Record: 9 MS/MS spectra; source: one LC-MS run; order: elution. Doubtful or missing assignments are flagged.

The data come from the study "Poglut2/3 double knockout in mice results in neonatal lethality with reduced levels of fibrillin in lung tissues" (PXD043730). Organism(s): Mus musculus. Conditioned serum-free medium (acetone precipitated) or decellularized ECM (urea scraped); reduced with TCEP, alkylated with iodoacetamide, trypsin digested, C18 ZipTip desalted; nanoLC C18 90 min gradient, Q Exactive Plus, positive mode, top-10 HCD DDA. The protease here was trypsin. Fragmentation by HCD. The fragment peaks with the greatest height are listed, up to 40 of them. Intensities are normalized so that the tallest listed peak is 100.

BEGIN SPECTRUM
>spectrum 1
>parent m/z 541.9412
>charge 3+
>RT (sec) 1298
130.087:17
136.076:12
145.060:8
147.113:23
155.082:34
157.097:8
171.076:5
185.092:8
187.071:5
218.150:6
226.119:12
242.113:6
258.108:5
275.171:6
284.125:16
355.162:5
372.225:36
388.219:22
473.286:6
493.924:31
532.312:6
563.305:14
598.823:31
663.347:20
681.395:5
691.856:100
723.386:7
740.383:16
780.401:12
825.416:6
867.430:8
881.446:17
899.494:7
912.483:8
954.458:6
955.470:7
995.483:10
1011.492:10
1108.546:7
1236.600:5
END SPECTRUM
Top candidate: GSPGEAGRP[+15.9949]GEAGLPGAK (40%); alternatively GSPGEAGRPGEAGLP[+15.9949]GAK (30%)
These differ only in where the modification sits.
Fragment assignments, taking the likeliest candidate: y15++ 691.856, y4+ 372.225, PG internal 155.082, y13++ 598.823, y16+++ 493.924, y1+ 147.113, y14++ 663.347, y1-NH3+ 130.087, PGE internal 284.125, y16++ 740.383, y12++ 563.305, PGA internal 226.119, SP internal 185.092, SP-CO internal 157.097, b2+ 145.060, y10+ 912.483, y3+ 275.171, b3+ 242.113, y2+ 218.150, P[+15.9949]G internal 171.076, GE internal 187.071, GEA internal 258.108, PGEA internal 355.162

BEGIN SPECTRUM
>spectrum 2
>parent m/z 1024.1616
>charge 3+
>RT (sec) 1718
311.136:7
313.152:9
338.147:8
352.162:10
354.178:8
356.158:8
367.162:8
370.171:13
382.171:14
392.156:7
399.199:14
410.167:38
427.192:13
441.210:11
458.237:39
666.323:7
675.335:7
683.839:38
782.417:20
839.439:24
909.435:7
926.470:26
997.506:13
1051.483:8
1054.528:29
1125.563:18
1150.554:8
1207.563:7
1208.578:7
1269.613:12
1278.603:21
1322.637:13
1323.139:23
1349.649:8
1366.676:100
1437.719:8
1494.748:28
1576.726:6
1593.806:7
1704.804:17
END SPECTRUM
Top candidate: [+57.0215]-GPSGAPGPDGNKGEAGAVGAPGSAGASGPGGLPGER (35%)
Fragment assignments: y16+ 1366.676, y4+ 458.237, y16++ 683.839, y12+ 1054.528, y18+ 1494.748, y10+ 926.470, y9+ 839.439, y31++ 13C 1323.139, y8+ 782.417, y13+ 1125.563, b20+ 1704.804, a5+ 399.199, PGSAG internal 370.171, y31++ 1322.637, y11+ 997.506, b5+ 427.192, y15+ 1269.613, y4-NH3+ 441.210, PSGA internal 313.152, y16-NH3+ 1349.649, PGPD internal 367.162, b4+ 356.158, b4-H2O+ 338.147, y17+ 1437.719, y19+ 1593.806, y16-NH3++ 675.335, y10-NH3+ 909.435, b18+ 1576.726

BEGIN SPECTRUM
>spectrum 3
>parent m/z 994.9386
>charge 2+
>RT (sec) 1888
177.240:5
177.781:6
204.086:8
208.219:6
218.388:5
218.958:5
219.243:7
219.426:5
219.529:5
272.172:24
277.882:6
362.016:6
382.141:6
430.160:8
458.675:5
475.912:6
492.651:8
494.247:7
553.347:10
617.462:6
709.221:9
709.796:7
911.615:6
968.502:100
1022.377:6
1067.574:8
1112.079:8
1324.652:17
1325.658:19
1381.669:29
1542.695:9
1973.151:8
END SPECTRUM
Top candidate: SSSDAC[+57.0215]GPC[+57.0215]VPASC[+57.0215]PALPR (90%)
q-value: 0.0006 | Organism: Mus musculus
Fragment assignments: y9+ 968.502, y13+ 1381.669, y2+ 272.172, y12+ 13C 1325.658, y12+ 1324.652, y5+ 553.347, y10+ 1067.574, b5-H2O+ 430.160

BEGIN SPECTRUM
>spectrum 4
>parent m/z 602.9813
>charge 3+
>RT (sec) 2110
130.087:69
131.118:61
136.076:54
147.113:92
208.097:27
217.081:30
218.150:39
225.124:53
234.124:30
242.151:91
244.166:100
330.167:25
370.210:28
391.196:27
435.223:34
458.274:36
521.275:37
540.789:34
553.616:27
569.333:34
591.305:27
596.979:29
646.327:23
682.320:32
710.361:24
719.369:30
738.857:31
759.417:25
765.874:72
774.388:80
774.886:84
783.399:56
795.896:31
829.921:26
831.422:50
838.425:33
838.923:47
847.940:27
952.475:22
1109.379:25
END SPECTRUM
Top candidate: LQQLEDKLNNELLAK + a calcium ion in place of two protons (+37.947 Da) (site open) (90%)
Organism: Bos taurus
Fragment assignments: y1+ 147.113, b2+ 242.151, y13-NH3++ 774.886, y13-H2O++ 774.388, y1-NH3+ 130.087, y13++ 783.399, b2-NH3+ 225.124, y14-NH3++ 838.923, y2+ 218.150, y9++ 540.789, b7-NH3+ 838.425, b11++ 682.320, b12++ 738.857, y12++ 719.369, p-H2O+++ 596.979, b3+ 370.210, y12-H2O++ 710.361, y8+ 952.475

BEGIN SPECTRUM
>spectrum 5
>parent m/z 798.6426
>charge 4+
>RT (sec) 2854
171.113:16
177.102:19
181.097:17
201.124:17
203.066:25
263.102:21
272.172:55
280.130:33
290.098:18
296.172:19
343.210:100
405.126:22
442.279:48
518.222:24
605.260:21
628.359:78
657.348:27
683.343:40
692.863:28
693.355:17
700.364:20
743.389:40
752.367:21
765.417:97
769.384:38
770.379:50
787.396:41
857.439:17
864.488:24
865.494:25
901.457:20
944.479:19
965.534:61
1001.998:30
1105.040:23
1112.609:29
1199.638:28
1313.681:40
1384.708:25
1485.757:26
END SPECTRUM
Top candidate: [+57.0215]-QKTGLDSPTGFDSSDITANSFTVHWVAPR (65%); alternatively QK[+57.0215]TGLDSPTGFDSSDITANSFTVHWVAPR (5%)
These differ only in where the modification sits.
Fragment assignments, taking the likeliest candidate: y3+ 343.210, y6+ 765.417, y5+ 628.359, y8+ 965.534, y2+ 272.172, b7-NH3+ 770.379, y4+ 442.279, b7+ 787.396, y11+ 1313.681, y13++ 743.389, b6-NH3+ 683.343, b7-H2O+ 769.384, y18++ 1001.998, y9+ 1112.609, y12++ 692.863, y10+ 1199.638, y11++ 657.348, y13+ 1485.757, y12+ 1384.708, DS internal 203.066, y7+ 13C 865.494, y7+ 864.488, DSSD internal 405.126, FD internal 263.102, PTGFDS internal 605.260, b6+ 700.364, b2-H2O+ 296.172, y17++ 944.479, DSS internal 290.098, TV internal 201.124, y15++ 857.439, GL internal 171.113

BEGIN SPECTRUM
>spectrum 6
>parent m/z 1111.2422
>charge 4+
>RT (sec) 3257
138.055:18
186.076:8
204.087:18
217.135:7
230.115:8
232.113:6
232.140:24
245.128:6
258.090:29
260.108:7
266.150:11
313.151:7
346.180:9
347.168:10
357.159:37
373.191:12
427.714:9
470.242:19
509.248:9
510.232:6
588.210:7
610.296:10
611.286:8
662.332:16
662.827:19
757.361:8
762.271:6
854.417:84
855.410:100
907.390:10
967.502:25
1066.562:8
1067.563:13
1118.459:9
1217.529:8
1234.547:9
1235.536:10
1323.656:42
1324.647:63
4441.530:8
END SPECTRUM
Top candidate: QMLC[+57.0215]TC[+57.0215]LGNGVSC[+57.0215]QETAVTQTYGGNSN[+0.9840]GEPC[+57.0215]VLPFTYNGR (35%); alternatively QMLC[+57.0215]TC[+57.0215]LGN[+0.9840]GVSC[+57.0215]QETAVTQTYGGNSNGEPC[+57.0215]VLPFTYNGR (15%); alternatively QMLC[+57.0215]TC[+57.0215]LGNGVSC[+57.0215]QETAVTQTYGGN[+0.9840]SNGEPC[+57.0215]VLPFTYNGR (5%)
These differ only in where the modification sits.
Fragment assignments, taking the likeliest candidate: y7+ 854.417, y11+ 1323.656, PC[+57.0215]V internal 357.159, PC[+57.0215] internal 258.090, y8+ 967.502, y2+ 232.140, PC[+57.0215]VL internal 470.242, y11++ 662.332, b3+ 373.191, b7+ 907.390, y5+ 610.296, y3+ 346.180, y7++ 427.714, b11+ 1234.547, y4+ 509.248, b10-NH3+ 1118.459, y9+ 1066.562, b11-NH3+ 1217.529, y6+ 757.361, TQ internal 230.115, PF-CO internal 217.135, b2+ 260.108, PF internal 245.128, a2+ 232.113

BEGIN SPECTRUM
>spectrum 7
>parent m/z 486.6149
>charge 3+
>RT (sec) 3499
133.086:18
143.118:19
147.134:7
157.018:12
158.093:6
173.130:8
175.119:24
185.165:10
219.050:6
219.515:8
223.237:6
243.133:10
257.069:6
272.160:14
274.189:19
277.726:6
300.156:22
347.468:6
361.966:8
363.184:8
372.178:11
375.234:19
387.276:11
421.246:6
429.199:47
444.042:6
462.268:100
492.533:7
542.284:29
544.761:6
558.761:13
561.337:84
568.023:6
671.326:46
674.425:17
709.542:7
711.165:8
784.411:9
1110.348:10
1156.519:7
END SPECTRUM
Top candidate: [+57.0215]-LEELELLVSSLR (75%)
Fragment assignments: y4+ 462.268, y5+ 561.337, b3+ 429.199, b5+ 671.326, b4+ 542.284, y1+ 175.119, b2+ 300.156, y3+ 375.234, a1+ 143.118, y6+ 674.425, a2+ 272.160, EEL internal 372.178, EL internal 243.133, b6+ 784.411, y1-NH3+ 158.093

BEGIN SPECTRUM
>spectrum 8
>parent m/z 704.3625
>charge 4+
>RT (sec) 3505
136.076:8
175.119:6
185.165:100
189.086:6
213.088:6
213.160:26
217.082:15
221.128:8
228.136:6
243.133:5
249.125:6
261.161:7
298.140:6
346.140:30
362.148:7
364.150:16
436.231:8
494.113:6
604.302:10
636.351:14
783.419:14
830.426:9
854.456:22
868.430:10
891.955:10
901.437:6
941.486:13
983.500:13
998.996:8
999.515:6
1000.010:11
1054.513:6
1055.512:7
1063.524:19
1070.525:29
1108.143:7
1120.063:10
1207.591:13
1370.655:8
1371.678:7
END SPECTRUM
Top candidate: LVDTFLEDVK[+57.0215]NLYHSEAFSINFR (70%)
Fragment assignments: a2+ 185.165, DTF-H2O internal 346.140, y9+ 1070.525, b2+ 213.160, y7+ 854.456, y17++ 1063.524, DTF internal 364.150, DT internal 217.082, y5+ 636.351, y6+ 783.419, y10+ 1207.591, y15++ 941.486, y8+ 983.500, y18++ 1120.063, y14++ 891.955, y10++ 604.302, y3+ 436.231, Imm-Y 136.076, y11+ 1370.655, y16++ 998.996, TF-CO internal 221.128, FL internal 261.161, NL internal 228.136, DT-CO internal 189.086, y17-H2O++ 1054.513, y1+ 175.119, TF internal 249.125, LE internal 243.133

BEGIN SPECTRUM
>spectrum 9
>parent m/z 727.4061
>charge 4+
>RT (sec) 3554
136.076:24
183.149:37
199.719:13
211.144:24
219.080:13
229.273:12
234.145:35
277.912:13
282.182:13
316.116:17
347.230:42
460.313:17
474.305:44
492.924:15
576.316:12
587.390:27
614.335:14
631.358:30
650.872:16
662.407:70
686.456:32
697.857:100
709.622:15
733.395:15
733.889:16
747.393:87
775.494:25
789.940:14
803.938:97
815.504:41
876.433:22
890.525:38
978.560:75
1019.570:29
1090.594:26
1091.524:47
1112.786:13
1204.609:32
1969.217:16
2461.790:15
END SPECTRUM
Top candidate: [+57.0215]-FAQKVPTAHLEDVLPLAEDITTILSK (20%); alternatively FAQK[+57.0215]VPTAHLEDVLPLAEDITTILSK (15%)
These differ only in where the modification sits.
Fragment assignments, taking the likeliest candidate: b12++ 697.857, b14++ 803.938, b13++ 747.393, y6+ 662.407, y3+ 347.230, y8+ 890.525, LP-CO internal 183.149, y2+ 234.145, b5+ 631.358, y9+ 1019.570, y10+ 1090.594, y7+ 775.494, LP internal 211.144, y4+ 460.313, AED internal 316.116, y12++ 650.872, b5-NH3+ 614.335, PLA internal 282.182